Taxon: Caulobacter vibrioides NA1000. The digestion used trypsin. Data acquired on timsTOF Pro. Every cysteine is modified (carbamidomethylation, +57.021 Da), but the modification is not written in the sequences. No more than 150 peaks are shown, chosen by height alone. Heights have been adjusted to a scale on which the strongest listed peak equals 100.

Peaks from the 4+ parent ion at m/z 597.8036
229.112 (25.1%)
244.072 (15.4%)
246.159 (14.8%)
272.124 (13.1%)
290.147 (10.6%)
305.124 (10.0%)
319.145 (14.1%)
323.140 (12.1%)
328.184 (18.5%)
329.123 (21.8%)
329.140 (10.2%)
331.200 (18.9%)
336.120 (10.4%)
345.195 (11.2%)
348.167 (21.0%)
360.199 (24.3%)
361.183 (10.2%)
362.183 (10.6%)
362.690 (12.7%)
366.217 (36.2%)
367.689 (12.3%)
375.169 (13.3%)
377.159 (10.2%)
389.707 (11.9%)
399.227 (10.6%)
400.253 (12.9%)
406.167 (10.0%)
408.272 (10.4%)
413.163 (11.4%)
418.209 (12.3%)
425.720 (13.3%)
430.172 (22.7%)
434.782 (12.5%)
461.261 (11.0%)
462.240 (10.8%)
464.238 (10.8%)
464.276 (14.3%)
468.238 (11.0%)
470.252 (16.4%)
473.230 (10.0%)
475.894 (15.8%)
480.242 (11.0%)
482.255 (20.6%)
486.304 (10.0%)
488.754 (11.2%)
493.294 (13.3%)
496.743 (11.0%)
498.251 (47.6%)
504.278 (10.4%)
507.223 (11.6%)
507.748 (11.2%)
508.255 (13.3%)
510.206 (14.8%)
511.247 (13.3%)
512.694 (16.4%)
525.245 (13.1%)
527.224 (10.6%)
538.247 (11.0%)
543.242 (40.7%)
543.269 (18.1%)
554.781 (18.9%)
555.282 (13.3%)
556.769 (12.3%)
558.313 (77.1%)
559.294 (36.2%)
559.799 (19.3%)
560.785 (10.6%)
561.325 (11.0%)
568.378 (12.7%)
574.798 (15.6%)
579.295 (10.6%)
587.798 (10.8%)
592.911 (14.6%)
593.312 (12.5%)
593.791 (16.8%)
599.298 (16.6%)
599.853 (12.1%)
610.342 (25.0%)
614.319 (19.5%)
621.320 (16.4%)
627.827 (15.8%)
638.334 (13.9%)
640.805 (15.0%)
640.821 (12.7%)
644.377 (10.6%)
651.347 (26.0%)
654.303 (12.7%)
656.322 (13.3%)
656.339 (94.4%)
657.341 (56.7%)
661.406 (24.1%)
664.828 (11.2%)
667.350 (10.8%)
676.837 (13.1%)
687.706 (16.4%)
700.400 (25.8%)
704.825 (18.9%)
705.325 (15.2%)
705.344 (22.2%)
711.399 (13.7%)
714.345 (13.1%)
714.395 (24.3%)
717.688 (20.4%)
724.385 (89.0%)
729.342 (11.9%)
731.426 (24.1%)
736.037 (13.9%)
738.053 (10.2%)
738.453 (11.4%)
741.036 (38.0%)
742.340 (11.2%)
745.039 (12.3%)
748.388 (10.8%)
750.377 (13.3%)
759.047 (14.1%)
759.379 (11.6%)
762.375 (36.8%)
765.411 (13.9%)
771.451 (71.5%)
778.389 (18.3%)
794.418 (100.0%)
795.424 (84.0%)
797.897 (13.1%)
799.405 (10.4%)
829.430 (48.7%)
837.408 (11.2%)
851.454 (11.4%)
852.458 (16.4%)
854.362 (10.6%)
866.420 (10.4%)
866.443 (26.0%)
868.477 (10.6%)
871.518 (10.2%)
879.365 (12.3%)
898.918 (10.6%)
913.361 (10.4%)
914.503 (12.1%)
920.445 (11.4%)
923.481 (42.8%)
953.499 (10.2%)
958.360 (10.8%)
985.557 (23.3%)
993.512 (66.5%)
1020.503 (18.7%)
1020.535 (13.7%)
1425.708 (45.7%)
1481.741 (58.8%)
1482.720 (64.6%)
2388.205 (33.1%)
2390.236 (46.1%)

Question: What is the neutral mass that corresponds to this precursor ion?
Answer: That works out to 2387.185 Da: (m/z − 1.00728) × 4.

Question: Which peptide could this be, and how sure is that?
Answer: PACTLLHLGPGYANGAANLHNAR
Confidence in the match: near certain

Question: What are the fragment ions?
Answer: 246.16 y2; 360.20 y3; 610.34 y5; 724.39 y6; 362.69 y6++; 866.44 y8; 923.48 y9; 462.24 y9++; 554.78 y11++; 664.83 y13++; 1425.71 y14; 1482.72 y15; 329.12 b3; 430.17 b4; 543.27 b5; 656.34 b6; 482.26 b9++; 559.29 b11++; 640.82 b12++; 778.39 y7-NH3; 389.71 y7-NH3++; 1020.50 y10-NH3; 656.32 y13-NH3++; 704.83 y14-NH3++; 525.25 b5-H2O; 638.33 b6-H2O; 667.35 b13-H2O++; 593.31 precursor-H2O++++; 2388.21 precursor; 375.17 internal CTL; 555.28 y11++ iso1; 559.80 b11++ iso1; 657.34 b6 iso1; 705.33 y14-NH3++ iso1

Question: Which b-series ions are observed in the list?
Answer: b3, b4, b5, b6, b9, b11 and b12.

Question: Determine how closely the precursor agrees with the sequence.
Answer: m/z (calc) = 597.8052; error = -2.7 ppm.